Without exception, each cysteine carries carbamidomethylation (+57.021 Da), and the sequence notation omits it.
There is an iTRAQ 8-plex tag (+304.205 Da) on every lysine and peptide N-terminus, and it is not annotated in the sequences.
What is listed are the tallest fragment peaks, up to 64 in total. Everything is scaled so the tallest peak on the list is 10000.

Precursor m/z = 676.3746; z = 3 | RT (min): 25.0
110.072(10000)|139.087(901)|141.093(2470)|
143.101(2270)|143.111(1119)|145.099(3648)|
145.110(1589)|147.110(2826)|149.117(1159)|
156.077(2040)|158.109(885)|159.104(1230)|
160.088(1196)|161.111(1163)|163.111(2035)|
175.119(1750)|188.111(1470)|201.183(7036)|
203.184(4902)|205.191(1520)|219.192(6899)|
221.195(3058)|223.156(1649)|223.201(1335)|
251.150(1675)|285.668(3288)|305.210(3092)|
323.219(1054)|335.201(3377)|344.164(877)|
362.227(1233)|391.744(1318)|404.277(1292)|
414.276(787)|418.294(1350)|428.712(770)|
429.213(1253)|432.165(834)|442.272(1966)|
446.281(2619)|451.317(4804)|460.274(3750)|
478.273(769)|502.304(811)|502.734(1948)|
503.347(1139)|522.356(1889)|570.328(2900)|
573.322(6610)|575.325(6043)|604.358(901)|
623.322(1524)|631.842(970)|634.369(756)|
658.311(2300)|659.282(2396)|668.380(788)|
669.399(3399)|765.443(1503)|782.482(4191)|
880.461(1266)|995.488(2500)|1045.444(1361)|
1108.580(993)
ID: HQVLHIDDGGEAK
Conf.: 0.99
Intensity explained: 38%
Protein match: SMP-30/Gluconolactonase/LRE-like region domain-containing protein (C7M84_006711, A0A3R7NFG2)
Protein's organism: Penaeus vannamei
Observed mass: 2026.102 Da
Residues the ladder does not order: G9-E11
Annotated peaks: 110.072 immonium H, 285.668 b2++, 305.210 cleaved tag, 335.201 b3++, 391.744 b4++, 414.276 a1+, 442.272 b1+, 451.317 y1+, 460.274 b5++, 478.273 QVLH internal, 522.356 y2+, 570.328 b2+, 623.322 y9++, 631.842 b8++, 634.369 y3-NH3+, 669.399 b3+, 765.443 y5+, 782.482 b4+, 880.461 y6+, 995.488 y7+, 1108.580 y8+

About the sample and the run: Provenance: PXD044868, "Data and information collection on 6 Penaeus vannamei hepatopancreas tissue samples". The specimen is from Penaeus vannamei. Conditions of this sample: material: hepatopancreas; treatment: white spot syndrome virus infection; time: 12 h post infection. The digest was prepared with trypsin. Instrument of acquisition: Q Exactive HF.